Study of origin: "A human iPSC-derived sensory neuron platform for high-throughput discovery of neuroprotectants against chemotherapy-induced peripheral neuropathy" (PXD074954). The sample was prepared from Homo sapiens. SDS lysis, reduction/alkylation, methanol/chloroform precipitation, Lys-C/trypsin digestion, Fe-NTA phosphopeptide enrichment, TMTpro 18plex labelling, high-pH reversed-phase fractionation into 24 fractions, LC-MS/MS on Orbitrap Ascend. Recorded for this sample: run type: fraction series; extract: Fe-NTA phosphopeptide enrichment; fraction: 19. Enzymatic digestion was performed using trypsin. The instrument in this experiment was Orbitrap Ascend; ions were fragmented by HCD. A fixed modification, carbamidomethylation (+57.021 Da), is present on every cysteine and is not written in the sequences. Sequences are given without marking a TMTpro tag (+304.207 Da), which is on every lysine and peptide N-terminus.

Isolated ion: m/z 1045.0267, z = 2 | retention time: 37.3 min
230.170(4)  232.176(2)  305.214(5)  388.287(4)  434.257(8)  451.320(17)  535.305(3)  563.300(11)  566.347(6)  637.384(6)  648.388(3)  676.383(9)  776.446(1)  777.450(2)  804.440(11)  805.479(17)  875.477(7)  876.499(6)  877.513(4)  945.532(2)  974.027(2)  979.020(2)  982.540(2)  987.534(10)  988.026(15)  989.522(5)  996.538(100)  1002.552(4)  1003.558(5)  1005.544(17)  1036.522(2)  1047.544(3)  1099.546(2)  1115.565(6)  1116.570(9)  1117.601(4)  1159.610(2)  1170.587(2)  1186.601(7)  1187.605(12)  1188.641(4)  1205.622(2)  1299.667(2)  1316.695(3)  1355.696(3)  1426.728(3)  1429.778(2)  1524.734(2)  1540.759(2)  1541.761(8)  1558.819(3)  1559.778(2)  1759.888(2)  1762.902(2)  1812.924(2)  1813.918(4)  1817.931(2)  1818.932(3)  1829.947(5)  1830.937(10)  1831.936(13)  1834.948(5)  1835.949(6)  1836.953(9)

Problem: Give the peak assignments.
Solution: y1 451.320, y2 566.347, y3 637.384, y5 805.479, b1 434.257, b2 563.300, b3 676.383, b4 804.440, b5 875.477, b6 989.522, y7-H3PO4 945.532, y8-H3PO4 1002.552, b8-H3PO4 1115.565, b9-H3PO4 1186.601, b13-H3PO4 1540.759, a2 535.305, a3 648.388, a4 776.446, parent-NH3++ 1036.522, cleaved tag 305.214

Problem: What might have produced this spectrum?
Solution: EELQANGS(+79.97)APAADK
Match probability: 99%

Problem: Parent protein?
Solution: Myristoylated alanine-rich C-kinase substrate (MARCKS, P29966), residues 56 to 69.

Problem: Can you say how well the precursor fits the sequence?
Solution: Error +0.1 ppm vs. calculated m/z 1045.0266.